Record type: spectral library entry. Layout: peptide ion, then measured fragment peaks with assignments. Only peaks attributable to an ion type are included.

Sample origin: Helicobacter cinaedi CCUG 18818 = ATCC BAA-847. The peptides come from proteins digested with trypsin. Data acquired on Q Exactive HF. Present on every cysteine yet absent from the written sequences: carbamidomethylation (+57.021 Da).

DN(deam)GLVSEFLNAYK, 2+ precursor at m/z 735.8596
120.081/98(imm. F)  129.102/81(y1-H2O)  130.086/64(y1-NH3)  136.076/126(imm. Y)  145.061/57(int(N(deam)G-CO))  147.112/128(y1)  173.056/60(int(N(deam)G))  185.164/114(int(LV-CO))
213.160/53(int(LV))  217.081/57(int(SE))  228.134/66(int(LN))  231.061/63(b2)  270.072/140(b3-H2O)  286.139/159(int(N(deam)GL))  288.083/359(b3)  299.171/53(int(LNA))
310.177/143(y2)  357.215/67(int(GLVS))  364.150/157(int(SEF))  373.172/589(a4)  375.204/70(int(FLN))  381.212/174(y3)  383.156/154(b4-H2O)  401.167/267(b4)
446.243/60(int(FLNA))  472.240/141(a5)  477.236/72(y8-H2O++)  478.229/96(y4-NH3)  495.255/311(y4)  500.235/56(b5)  608.344/168(y5)  755.408/266(y6)
884.452/167(y7)  954.456/58(y8-NH3)  971.483/1000(y8)  1053.519/70(y9-NH3)  1070.550/563(y9)  1183.634/60(y10)  1240.649/59(y11)
Confidence in the match: 98%

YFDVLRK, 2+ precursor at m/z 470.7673
120.081/321(imm. F)  129.102/50(y1-H2O)  130.086/22(y1-NH3)  136.076/1000(imm. Y)  147.113/32(y1)  187.108/19(int(DV-CO))  215.102/21(int(DV))  235.108/21(int(FD-CO))
263.103/32(int(FD))  283.144/481(a2)  286.188/21(y2-NH3)  303.213/35(y2)  311.140/36(b2)  362.173/18(int(FDV))  369.261/13(int(VLR))  389.235/61(y6++)
399.273/21(y3-NH3)  416.297/86(y3)  426.165/51(b3)  484.288/35(int(DVLR))  498.340/18(y4-NH3)  515.367/226(y4)  612.381/33(y5-H2O)  613.367/45(y5-NH3)
630.394/733(y5)  759.455/13(y6-H2O)  760.443/18(y6-NH3)  777.461/328(y6)
Confidence in the match: 99%